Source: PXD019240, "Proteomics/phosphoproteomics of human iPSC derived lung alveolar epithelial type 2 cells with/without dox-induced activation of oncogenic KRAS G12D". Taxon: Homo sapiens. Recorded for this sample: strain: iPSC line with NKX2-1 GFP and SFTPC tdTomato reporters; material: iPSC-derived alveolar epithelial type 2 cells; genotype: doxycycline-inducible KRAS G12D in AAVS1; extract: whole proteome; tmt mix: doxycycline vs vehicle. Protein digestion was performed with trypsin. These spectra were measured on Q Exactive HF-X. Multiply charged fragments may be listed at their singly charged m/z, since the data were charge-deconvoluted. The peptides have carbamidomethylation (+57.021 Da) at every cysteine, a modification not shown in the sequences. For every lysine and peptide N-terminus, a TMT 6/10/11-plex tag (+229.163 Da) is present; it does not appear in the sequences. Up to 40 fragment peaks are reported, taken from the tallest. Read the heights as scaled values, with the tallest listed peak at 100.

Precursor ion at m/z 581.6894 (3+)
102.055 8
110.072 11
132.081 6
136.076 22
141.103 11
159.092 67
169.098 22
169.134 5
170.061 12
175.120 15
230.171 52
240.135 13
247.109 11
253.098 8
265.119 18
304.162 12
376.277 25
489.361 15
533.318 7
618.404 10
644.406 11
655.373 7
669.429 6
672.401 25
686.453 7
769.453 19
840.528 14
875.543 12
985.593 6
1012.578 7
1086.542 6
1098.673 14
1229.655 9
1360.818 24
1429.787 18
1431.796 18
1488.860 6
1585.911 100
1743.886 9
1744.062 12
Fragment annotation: 376.277 y1 | 489.361 y2 | 618.404 y3 | 875.543 y6 | 672.401 b4 | 769.453 b5 | 1012.578 b8 | 655.373 b4-NH3 | 644.406 a4 | 102.055 immonium E | 230.171 intact tag
Match: RGTQPVGSLELK 0.99
Mods: only the fixed ones | Chemical formula: C71[13C]8H137N19[15N]2O22 | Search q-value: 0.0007 | Protein's organism: Homo sapiens | Precursor neutral mass: 1742.046 Da | Residues the ladder does not order: R1-Q4, G7-S8